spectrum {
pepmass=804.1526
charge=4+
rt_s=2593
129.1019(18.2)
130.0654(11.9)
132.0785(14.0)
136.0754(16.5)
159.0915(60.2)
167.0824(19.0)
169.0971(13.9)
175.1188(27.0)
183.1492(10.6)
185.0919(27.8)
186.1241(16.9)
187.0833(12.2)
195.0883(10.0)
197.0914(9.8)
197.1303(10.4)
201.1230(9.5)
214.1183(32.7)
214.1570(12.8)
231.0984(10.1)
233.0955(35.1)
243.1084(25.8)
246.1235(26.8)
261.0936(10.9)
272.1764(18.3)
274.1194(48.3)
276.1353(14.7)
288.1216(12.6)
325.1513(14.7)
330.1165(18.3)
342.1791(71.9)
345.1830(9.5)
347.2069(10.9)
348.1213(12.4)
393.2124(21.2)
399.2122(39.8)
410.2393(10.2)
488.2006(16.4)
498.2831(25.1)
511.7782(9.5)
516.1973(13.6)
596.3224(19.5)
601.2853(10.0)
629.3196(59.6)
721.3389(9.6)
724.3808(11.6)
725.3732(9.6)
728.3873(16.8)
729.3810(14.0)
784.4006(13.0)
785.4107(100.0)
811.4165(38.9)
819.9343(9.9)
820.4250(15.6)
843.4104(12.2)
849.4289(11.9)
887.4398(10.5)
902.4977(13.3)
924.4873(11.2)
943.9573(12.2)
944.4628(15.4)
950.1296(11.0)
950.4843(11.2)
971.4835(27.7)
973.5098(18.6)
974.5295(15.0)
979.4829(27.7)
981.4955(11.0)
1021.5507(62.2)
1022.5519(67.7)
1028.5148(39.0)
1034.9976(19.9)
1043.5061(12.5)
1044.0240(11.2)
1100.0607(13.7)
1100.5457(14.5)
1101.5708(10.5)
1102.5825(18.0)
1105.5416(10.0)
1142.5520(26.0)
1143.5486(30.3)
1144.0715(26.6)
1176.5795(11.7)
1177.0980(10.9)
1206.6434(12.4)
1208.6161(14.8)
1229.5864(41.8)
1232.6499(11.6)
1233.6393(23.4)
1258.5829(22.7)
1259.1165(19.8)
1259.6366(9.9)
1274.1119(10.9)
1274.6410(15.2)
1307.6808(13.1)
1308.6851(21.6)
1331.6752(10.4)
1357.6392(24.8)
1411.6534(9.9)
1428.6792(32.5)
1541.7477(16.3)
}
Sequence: VNQIGSVTESLQAC[+57.0215]K[+57.0215]LAQSNGWGVMVSHR
Probability correct: 65%
Other possibilities: VNQIGSVTESIQAC[+57.0215]K[+57.0215]LAQSNGWGVMVSHR, 20%
Measured neutral mass: 3212.581 Da
Ions assigned, assuming the first: Imm-W = 159.0915, y1 = 175.1188, a2 = 186.1241, b2-NH3 = 197.0914, internal VT = 201.1230, b2 = 214.1183, internal TE = 231.0984, internal NQ = 243.1084, b3-NH3 = 325.1513, b3 = 342.1791, y7²⁺ = 393.2124, y3 = 399.2122, y4 = 498.2831, y5 = 629.3196, y6 = 728.3873, y7 = 785.4107, y16²⁺ = 943.9573, y16²⁺ M+1 = 944.4628, y8 = 971.4835, y17²⁺ = 979.4829, y9 = 1028.5148, y18-NH3²⁺ = 1034.9976, y18²⁺ = 1043.5061, y19²⁺ = 1100.0607, y10 = 1142.5520, y20²⁺ = 1143.5486, y11 = 1229.5864, y12 = 1357.6392, y13-NH3 = 1411.6534, y13 = 1428.6792, y14 = 1541.7477

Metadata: The sample was prepared from Mus musculus. The study asks how amino acids regulate ammonia removal and shows that SIRT4 removes lysine carbamylation from ornithine transcarbamylase (OTC K307) to inactivate it. These two runs are carbamyl-lysine-enriched peptide analyses of mouse liver, used to screen for carbamylated proteins. Proteins were subjected to digestion with trypsin. For these measurements the instrument was Orbitrap Fusion Lumos and fragmentation was done by HCD.